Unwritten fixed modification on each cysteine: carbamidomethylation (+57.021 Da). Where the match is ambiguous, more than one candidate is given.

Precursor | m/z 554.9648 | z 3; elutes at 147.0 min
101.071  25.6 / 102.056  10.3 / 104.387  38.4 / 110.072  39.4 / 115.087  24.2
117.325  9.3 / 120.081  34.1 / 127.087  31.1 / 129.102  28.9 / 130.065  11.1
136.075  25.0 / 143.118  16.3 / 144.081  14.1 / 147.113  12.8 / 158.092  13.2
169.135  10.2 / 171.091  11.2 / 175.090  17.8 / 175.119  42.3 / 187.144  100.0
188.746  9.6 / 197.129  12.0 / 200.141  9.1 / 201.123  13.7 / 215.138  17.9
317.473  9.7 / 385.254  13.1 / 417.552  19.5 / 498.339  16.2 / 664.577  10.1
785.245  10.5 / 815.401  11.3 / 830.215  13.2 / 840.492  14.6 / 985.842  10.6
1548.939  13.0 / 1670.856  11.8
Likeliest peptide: TLEVGDAHQVDIPLR (0.90)
PTMs: none; Chemical formula: C72H119N21O24; Calculated monoisotopic mass: 1661.8737 Da; Backbone bonds with an ion: 5 of 14; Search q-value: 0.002; Measured neutral mass: 1661.873 Da; Order taken from the database: T1-L2, E3-H8, Q9-D11, P13-L14
Ion assignments:
101.071  25.6 (Q immonium) / 102.056  10.3 (E immonium) / 104.387  38.4 (unassigned) / 110.072  39.4 (H immonium) / 115.087  24.2 (unassigned)
117.325  9.3 (unassigned) / 120.081  34.1 (unassigned) / 127.087  31.1 (unassigned) / 129.102  28.9 (unassigned) / 130.065  11.1 (unassigned)
136.075  25.0 (unassigned) / 143.118  16.3 (unassigned) / 144.081  14.1 (unassigned) / 147.113  12.8 (unassigned) / 158.092  13.2 (y1-NH3)
169.135  10.2 (unassigned) / 171.091  11.2 (unassigned) / 175.090  17.8 (unassigned) / 175.119  42.3 (y1) / 187.144  100.0 (a2)
188.746  9.6 (unassigned) / 197.129  12.0 (b2-H2O) / 200.141  9.1 (unassigned) / 201.123  13.7 (unassigned) / 215.138  17.9 (b2)
317.473  9.7 (unassigned) / 385.254  13.1 (y3) / 417.552  19.5 (unassigned) / 498.339  16.2 (y4) / 664.577  10.1 (unassigned)
785.245  10.5 (unassigned) / 815.401  11.3 (unassigned) / 830.215  13.2 (unassigned) / 840.492  14.6 (y7) / 985.842  10.6 (unassigned)
1548.939  13.0 (unassigned) / 1670.856  11.8 (unassigned)

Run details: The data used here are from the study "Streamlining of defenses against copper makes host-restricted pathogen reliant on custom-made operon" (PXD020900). Species sampled: Bordetella bronchiseptica. Recorded for this sample: material: cells; medium: Stainer-Scholte medium. Digestion of the proteins employed trypsin. Instrument: Q Exactive.